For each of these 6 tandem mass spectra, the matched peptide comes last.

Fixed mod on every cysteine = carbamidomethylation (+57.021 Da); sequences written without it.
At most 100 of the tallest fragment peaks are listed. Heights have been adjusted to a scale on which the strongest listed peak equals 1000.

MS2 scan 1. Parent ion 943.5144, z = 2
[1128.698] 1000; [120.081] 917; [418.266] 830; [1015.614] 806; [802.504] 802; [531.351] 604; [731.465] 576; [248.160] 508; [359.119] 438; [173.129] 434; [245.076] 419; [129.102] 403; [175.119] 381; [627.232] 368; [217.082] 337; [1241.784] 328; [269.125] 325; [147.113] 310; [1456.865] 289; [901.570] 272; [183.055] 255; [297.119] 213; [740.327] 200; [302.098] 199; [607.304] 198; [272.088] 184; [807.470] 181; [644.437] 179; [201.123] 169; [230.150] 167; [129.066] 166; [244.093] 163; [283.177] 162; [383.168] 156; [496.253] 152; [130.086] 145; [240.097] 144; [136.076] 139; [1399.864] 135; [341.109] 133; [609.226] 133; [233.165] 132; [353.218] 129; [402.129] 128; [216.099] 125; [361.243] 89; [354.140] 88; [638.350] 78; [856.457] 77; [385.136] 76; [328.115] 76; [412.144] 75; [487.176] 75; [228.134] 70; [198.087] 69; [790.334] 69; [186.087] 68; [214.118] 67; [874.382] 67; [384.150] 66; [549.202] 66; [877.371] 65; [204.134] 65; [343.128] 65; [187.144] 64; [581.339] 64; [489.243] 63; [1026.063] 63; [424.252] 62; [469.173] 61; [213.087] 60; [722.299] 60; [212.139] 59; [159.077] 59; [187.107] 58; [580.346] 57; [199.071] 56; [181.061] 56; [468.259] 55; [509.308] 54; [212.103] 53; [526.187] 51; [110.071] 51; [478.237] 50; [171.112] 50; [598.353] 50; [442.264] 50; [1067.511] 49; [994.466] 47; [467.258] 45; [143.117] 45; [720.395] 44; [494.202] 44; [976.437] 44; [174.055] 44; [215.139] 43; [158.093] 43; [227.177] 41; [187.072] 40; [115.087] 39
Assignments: 129.066: int GA; 129.102: y1-18; 130.086: y1-17; 143.117: int VA-28; 147.113: y1; 159.077: int GT; 171.112: int VA; 173.129: int SI-28; 186.087: int GGA; 187.072: int EG; 187.144: int TI-28; 198.087: int GGT-18; 201.123: int SI; 214.118: int NV; 215.139: int TI; 216.099: int GGT; 217.082: a2; 227.177: int IL; 228.134: int LN; 230.150: y2-18; 244.093: int EGG; 245.076: b2; 248.160: y2; 302.098: b3; 341.109: b4-18; 359.119: b4; 361.243: y3; 412.144: b5-18; 418.266: y4; 442.264: int TILN; 469.173: b6-18; 487.176: b6; 526.187: b7-18; 531.351: y5; 627.232: b8-18; 644.437: y6; 731.465: y7; 740.327: b9-18; 802.504: y8; 901.570: y9; 1015.614: y10; 1067.511: b12-17; 1128.698: y11; 1241.784: y12; 1399.864: y14; 1456.865: y15
Proposed peptides:
1. DEGGAGGTILNVASILGLTK - 99%
Backbone bonds with an ion: 17 of 19

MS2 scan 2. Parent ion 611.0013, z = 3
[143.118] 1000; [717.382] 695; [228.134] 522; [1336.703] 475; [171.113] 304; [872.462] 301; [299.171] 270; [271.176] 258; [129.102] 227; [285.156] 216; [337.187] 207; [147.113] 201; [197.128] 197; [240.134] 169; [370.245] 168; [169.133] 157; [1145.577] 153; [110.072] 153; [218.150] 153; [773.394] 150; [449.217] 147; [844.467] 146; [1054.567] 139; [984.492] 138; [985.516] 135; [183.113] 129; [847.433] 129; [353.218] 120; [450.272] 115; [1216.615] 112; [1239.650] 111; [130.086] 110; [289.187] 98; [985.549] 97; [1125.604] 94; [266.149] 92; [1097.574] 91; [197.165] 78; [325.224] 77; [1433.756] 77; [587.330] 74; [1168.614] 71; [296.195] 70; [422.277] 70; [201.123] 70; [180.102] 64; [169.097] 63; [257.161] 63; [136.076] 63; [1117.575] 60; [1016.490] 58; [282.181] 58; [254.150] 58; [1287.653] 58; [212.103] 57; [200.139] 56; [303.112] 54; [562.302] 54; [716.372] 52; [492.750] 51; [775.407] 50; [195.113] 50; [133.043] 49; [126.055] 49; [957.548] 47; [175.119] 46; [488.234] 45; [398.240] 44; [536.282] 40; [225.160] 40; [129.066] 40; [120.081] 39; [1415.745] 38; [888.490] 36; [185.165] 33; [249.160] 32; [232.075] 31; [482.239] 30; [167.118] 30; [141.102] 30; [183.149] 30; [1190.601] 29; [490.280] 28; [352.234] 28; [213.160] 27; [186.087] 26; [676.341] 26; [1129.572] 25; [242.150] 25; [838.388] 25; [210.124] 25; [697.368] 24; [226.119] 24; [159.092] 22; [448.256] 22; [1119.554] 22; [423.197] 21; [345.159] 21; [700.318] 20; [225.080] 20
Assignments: 110.072: immonium H; 129.066: int GA; 129.102: y1-18; 130.086: y1-17; 133.043: immonium C(cam); 141.102: int PA-28; 143.118: a2; 147.113: y1; 167.118: int PP-28; 169.097: int PA; 169.133: int VP-28; 171.113: b2; 185.165: int VI-28; 195.113: int PP; 197.128: int VP; 200.139: a3; 201.123: y2-17; 210.124: b3-18; 213.160: int VI; 218.150: y2; 228.134: b3; 232.075: int CA; 240.134: int PAA; 242.150: int IGA; 266.149: int PPA; 271.176: y3-18; 289.187: y3; 299.171: b4; 303.112: int CAA; 337.187: int PPAA; 345.159: int ICA; 353.218: int PAAI; 370.245: a5; 398.240: b5; 423.197: int HEGV; 449.217: y4; 450.272: int PPAAI; 490.280: int PAAIH; 492.750: y9^2+; 562.302: y5; 587.330: int PPAAIH; 717.382: y14^2+; 847.433: y8; 984.492: y9; 1097.574: y10; 1168.614: y11; 1239.650: y12; 1336.703: y13; 1415.745: y14-18; 1433.756: y14
Proposed peptides:
1. GIGAVPPAAIHEGVICAAK - 99%
Backbone bonds with an ion: 15 of 18

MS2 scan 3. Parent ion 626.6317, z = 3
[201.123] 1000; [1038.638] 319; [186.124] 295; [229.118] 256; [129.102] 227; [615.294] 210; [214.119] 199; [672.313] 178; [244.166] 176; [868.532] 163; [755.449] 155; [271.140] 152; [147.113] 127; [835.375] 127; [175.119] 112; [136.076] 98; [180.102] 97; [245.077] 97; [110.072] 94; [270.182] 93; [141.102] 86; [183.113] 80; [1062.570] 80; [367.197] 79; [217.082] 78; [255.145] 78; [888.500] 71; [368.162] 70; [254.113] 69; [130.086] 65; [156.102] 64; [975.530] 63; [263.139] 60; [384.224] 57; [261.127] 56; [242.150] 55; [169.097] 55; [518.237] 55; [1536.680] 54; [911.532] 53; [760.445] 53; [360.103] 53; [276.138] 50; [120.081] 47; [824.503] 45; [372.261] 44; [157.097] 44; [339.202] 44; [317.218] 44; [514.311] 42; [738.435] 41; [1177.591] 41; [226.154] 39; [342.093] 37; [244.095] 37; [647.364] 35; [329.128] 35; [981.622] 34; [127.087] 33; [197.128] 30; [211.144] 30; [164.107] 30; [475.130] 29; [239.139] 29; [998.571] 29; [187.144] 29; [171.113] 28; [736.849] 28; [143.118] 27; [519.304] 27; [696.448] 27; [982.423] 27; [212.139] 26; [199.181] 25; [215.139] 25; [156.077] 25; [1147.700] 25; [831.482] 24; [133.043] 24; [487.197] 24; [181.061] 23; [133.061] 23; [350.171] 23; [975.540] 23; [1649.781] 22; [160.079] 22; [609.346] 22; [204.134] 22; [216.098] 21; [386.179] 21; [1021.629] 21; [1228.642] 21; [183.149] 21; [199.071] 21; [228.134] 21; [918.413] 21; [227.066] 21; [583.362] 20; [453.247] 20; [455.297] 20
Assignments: 129.102: y1-18; 130.086: y1-17; 147.113: y1; 201.123: a2; 216.098: int SGA; 226.154: y2-18; 229.118: b2; 242.150: int GAL; 244.166: y2; 342.093: int DED-18; 360.103: int DED; 372.261: y3; 455.297: y4-64; 475.130: int DEDD; 519.304: y4; 583.362: y5-64; 647.364: y5; 760.445: y6; 824.503: y8-64; 831.482: y7; 888.500: y8; 911.532: y9-64; 975.530: y9; 998.571: y10-64; 1062.570: y10; 1177.591: y11; 1536.680: y14; 1649.781: y15
Proposed peptides:
1. DIIDEDDSSGALQM(ox)KPK - 95%
Backbone bonds with an ion: 13 of 16

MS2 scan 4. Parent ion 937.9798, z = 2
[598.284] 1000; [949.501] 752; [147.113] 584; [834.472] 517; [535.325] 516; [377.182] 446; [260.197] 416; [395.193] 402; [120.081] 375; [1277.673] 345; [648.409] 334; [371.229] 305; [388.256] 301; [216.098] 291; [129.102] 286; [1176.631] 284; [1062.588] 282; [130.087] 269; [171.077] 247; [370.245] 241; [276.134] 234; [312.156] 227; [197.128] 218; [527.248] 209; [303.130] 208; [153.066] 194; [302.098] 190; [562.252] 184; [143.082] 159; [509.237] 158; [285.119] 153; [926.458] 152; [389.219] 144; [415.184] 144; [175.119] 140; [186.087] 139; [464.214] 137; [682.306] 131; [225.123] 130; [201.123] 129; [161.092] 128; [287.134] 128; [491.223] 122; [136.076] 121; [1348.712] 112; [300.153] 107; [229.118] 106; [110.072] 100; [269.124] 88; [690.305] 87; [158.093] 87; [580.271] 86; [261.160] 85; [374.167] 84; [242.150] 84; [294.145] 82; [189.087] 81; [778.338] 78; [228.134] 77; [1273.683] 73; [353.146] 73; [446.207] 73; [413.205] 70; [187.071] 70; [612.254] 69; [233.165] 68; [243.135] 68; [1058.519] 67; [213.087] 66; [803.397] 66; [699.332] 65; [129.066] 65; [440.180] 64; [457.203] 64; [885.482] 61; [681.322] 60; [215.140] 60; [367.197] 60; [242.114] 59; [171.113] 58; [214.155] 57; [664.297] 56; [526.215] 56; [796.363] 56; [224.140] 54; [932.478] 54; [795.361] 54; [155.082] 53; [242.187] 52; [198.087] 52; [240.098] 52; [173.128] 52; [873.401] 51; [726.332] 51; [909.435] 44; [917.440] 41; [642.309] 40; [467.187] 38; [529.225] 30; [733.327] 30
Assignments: 120.081: immonium F; 129.102: y1-18; 130.087: y1-17; 147.113: y1; 158.093: int NA-28; 161.092: int ST-28; 171.077: int ST-18; 173.128: int IS-28; 186.087: int NA; 187.071: int GE; 189.087: int ST; 197.128: a2; 198.087: int TN-18; 201.123: int IS; 214.155: int QI-28; 215.140: int EL-28; 216.098: int TN; 225.123: b2; 228.134: int NI; 229.118: int ID; 233.165: int LF-28; 242.150: int QI; 242.187: y2-18; 243.135: int EL; 260.197: y2; 261.160: int LF; 269.124: int TNA-18; 276.134: int FQ; 285.119: int STN-18; 287.134: int TNA; 294.145: b3-18; 300.153: int GEL; 302.098: int DGE; 303.130: int STN; 312.156: b3; 370.245: y3-18; 371.229: y3-17; 374.167: int STNA; 388.256: y3; 389.219: int LFQ; 395.193: b4-18; 413.205: b4; 415.184: int IDGE; 509.237: b5-18; 527.248: b5; 535.325: y4; 580.271: b6-18; 598.284: b6; 648.409: y5; 681.322: b7-18; 682.306: b7-17; 699.332: b7; 795.361: b8-18; 796.363: b8-18 13C; 834.472: y7; 909.435: b9-17; 926.458: b9; 932.478: y8-17; 949.501: y8; 1062.588: y9; 1176.631: y10; 1277.673: y11; 1348.712: y12
Proposed peptides:
1. (pyro)-QISTNATNIDGELFQIK - 99%
Backbone bonds with an ion: 14 of 16

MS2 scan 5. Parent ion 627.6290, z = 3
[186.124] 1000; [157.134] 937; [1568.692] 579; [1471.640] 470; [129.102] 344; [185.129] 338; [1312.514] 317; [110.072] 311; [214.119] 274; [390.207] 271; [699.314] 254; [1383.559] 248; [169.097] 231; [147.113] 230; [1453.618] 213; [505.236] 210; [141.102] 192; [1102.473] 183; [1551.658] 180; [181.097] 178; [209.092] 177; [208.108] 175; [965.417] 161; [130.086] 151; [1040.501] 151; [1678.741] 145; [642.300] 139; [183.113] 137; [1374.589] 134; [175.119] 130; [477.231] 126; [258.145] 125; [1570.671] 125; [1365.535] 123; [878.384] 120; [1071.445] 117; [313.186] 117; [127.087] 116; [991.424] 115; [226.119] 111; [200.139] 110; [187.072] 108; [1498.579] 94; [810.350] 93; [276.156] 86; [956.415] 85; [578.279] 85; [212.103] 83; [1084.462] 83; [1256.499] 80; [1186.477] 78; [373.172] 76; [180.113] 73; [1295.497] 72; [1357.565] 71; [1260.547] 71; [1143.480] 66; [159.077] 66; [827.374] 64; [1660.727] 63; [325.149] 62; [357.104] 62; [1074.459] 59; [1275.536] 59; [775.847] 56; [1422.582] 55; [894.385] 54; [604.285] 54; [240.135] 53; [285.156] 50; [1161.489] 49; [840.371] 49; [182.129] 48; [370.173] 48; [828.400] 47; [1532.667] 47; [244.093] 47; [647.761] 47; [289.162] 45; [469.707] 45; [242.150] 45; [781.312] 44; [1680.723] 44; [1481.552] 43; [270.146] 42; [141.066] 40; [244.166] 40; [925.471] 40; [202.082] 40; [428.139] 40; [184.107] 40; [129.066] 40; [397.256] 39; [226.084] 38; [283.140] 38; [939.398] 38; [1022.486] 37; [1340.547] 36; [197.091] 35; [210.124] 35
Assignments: 110.072: immonium H; 129.102: y1-18; 130.086: y1-17; 147.113: y1; 157.134: a2; 185.129: b2; 258.145: y2-18; 276.156: y2; 313.186: b3; 370.173: int PNGT; 373.172: y3-17; 477.231: y4; 578.279: y5; 604.285: int PPNGTH; 775.847: y15-18^2+; 840.371: y16-17^2+; 878.384: y8; 965.417: y9; 1084.462: y10-18; 1102.473: y10; 1260.547: y12; 1357.565: y13-17; 1374.589: y13; 1453.618: y14-18; 1471.640: y14; 1551.658: y15-17; 1568.692: y15; 1678.741: y16-18
Proposed peptides:
1. AIQPPNGTHSGENTSNEK - 99%
Backbone bonds with an ion: 12 of 17

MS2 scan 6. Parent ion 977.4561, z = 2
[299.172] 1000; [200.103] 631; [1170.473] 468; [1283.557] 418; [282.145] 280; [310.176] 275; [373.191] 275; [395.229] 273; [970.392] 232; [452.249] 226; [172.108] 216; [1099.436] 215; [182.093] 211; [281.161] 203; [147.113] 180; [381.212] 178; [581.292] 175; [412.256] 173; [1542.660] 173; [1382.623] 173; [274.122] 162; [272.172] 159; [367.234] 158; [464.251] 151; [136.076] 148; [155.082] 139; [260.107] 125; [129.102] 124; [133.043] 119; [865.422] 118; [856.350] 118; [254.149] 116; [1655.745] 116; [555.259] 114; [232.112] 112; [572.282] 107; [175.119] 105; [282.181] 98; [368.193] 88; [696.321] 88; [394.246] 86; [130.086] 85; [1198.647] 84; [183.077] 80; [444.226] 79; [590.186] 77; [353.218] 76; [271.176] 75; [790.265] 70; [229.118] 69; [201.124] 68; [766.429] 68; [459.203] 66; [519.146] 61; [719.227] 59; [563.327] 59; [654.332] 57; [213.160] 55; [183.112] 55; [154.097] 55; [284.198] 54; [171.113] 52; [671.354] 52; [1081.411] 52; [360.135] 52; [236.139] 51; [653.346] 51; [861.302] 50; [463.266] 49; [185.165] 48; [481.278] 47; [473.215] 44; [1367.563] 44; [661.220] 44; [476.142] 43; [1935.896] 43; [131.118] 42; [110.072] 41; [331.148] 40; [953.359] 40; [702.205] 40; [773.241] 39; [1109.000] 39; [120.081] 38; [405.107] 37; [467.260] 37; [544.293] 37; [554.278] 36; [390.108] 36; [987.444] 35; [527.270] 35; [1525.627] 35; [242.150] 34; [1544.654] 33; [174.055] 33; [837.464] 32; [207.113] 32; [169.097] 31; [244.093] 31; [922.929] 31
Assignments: 129.102: y1-18; 130.086: y1-17; 133.043: immonium C(cam); 136.076: immonium Y; 147.113: y1; 171.113: int AV; 172.108: a2; 182.093: b2-18; 183.077: b2-17; 185.165: int VL-28; 200.103: b2; 213.160: int VL; 232.112: int CV-28; 244.093: int EN; 260.107: int CV; 271.176: a3; 274.122: int LC; 281.161: b3-18; 282.145: b3-17; 284.198: int AVL; 299.172: b3; 310.176: y2; 373.191: int VLC; 381.212: y3; 390.108: int NCD; 394.246: b4-18; 395.229: b4-17; 405.107: int CDE; 412.256: b4; 444.226: int AVLC; 452.249: y4; 476.142: int CDEA; 519.146: int ENCD; 544.293: a5; 554.278: b5-18; 555.259: b5-17; 572.282: b5; 581.292: y5; 653.346: b6-18; 654.332: b6-17; 671.354: b6; 696.321: y6; 766.429: b7-18; 837.464: b8-18; 856.350: y7; 953.359: y8-17; 970.392: y8; 1099.436: y9; 1170.473: y10; 1283.557: y11; 1382.623: y12; 1525.627: y13-17; 1542.660: y13; 1655.745: y14
Proposed peptides:
1. QAVLCVLAENCDEAAYK - 99%
Backbone bonds with an ion: 15 of 16

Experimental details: Species in the dataset: Spodoptera frugiperda and Trichoplusia ni. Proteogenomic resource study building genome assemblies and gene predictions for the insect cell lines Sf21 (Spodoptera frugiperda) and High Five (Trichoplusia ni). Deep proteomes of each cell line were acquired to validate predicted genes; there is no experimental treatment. The peptides result from digestion with trypsin. Processing: isotope clusters collapsed and converted to charge 1; other peaks left as measured.